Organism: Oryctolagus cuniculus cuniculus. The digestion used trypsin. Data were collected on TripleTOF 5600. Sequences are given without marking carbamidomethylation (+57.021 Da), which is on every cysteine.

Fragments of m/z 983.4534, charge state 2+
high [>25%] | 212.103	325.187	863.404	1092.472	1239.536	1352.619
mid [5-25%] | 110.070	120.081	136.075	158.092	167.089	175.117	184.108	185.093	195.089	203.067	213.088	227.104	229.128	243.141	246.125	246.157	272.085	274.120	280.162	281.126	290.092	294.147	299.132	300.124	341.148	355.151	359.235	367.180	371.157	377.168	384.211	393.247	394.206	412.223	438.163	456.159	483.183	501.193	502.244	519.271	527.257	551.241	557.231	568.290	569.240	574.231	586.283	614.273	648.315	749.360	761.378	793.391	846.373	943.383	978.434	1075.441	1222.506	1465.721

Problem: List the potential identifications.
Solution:
1. SDSPNLLFNDNTECLAR 99%

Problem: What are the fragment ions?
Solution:
| m/z | ion |
|---|---|
| 120.081 | imm(F) |
| 158.092 | y1-NH3 |
| 175.117 | y1 |
| 184.108 | int(PN-CO) |
| 185.093 | int(SP) |
| 203.067 | b2 |
| 212.103 | int(PN) |
| 229.128 | y2-NH3 |
| 246.125 | int(CL-CO) |
| 246.157 | y2 |
| 272.085 | b3-H2O |
| 274.120 | int(CL) |
| 281.126 | int(SPN-H2O) |
| 299.132 | int(SPN) |
| 325.187 | int(PNL) |
| 359.235 | y3 |
| 483.183 | b5-H2O |
| 501.193 | b5 |
| 502.244 | y4-NH3 |
| 519.271 | y4 |
| 586.283 | a6 |
| 614.273 | b6 |
| 648.315 | y5 |
| 749.360 | y6 |
| 846.373 | y7-NH3 |
| 863.404 | y7 |
| 978.434 | y8 |
| 1075.441 | y9-NH3 |
| 1092.472 | y9 |
| 1222.506 | y10-NH3 |
| 1239.536 | y10 |
| 1352.619 | y11 |
| 1465.721 | y12 |

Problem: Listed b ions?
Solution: b2, b5 and b6.